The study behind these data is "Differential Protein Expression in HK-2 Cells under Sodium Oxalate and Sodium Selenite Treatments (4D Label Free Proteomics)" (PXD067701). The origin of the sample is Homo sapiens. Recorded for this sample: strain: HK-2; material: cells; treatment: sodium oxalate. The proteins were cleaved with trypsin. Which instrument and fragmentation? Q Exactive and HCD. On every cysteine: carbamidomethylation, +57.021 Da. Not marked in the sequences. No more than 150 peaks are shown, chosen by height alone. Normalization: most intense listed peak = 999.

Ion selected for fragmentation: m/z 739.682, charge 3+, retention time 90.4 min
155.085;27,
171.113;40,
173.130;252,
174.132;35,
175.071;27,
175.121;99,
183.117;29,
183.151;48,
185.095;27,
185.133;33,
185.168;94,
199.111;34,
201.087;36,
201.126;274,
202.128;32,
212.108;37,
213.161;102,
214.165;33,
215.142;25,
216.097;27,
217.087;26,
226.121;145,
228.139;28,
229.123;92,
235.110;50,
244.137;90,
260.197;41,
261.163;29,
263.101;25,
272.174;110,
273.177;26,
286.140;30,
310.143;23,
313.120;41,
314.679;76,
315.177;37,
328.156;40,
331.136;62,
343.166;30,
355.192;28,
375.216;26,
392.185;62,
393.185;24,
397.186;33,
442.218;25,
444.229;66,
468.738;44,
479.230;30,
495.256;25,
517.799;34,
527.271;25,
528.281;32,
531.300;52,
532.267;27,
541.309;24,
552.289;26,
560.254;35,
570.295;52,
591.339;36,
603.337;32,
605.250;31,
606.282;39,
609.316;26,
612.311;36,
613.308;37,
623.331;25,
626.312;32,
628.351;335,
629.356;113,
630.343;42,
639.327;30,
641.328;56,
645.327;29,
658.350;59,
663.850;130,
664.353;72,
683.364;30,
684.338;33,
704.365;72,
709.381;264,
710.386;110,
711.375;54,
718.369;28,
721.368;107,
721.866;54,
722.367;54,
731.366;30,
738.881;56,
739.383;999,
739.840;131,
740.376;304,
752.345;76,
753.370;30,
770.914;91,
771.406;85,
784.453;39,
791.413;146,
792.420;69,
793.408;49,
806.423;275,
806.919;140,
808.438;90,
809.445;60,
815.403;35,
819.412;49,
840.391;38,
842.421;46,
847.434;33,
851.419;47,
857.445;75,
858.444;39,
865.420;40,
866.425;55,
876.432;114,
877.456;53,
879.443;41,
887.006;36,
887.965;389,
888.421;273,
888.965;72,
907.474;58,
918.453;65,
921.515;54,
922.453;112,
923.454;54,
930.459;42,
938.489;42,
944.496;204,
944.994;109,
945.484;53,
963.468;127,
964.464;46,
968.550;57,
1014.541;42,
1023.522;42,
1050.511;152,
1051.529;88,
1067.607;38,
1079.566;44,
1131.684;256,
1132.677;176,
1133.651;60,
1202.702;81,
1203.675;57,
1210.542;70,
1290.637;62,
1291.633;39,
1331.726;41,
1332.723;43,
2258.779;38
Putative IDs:
1) FDDGAVFLAACSSGDTDEVLK | good
Modified residues: only the fixed ones; Matched intensity: 7%; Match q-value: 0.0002; Protein: Protein phosphatase 1 regulatory subunit 12A (PPP1R12A, O14974); Residues: 38-58; Protein's organism: Homo sapiens; Precursor neutral mass: 2216.024 Da; Order not fixed by the main ion series: F1-D2, D3-V6, F7-L8, D15-T16, D17-V19, L20-K21
Peak annotations: y10 = 1050.511 | y9 = 963.468 | y8 = 876.432 | y11 = 1210.542 | b9-H2O = 918.453 | a2 = 235.110 | y7 = 819.412 | y9 isotope = 964.464 | y2 = 260.197 | b8 = 865.420 | y5 = 603.337 | b6 = 605.250 | b2 = 263.101